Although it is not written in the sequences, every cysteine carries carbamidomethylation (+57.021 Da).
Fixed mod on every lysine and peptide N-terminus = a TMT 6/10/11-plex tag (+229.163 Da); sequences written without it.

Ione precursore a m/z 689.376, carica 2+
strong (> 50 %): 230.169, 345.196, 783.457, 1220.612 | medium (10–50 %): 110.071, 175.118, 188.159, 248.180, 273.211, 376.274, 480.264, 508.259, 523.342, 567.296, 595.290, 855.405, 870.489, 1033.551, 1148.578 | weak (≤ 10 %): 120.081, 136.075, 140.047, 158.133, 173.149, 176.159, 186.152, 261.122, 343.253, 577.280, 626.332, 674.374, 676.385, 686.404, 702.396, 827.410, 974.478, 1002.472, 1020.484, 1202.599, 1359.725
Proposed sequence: DYSPYFK [99%]
Mods: only the fixed ones | Monoisotopic mass: 1376.7382 Da | Intensity explained: 71% | Backbone bonds with an ion: 6 of 6
Assignments: whole tag at 230.169; y4 at 783.457; b1 at 345.196; b3 at 595.290; y1 at 376.274; b2 at 508.259; y2 at 523.342; a2 at 480.264; y6 at 1033.551; a3 at 567.296; y5 at 870.489; b5 at 855.405; b6 at 1002.472; immonium Y at 136.075; a5 at 827.410; y3 at 686.404; a6 at 974.478; immonium F at 120.081; int. PY at 261.122; b3-H2O at 577.280

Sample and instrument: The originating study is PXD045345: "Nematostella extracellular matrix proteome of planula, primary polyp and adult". Species: Nematostella vectensis. The sample: material: decellularized mesoglea (extracellular matrix). Enzyme: trypsin. Instrument used: Q Exactive.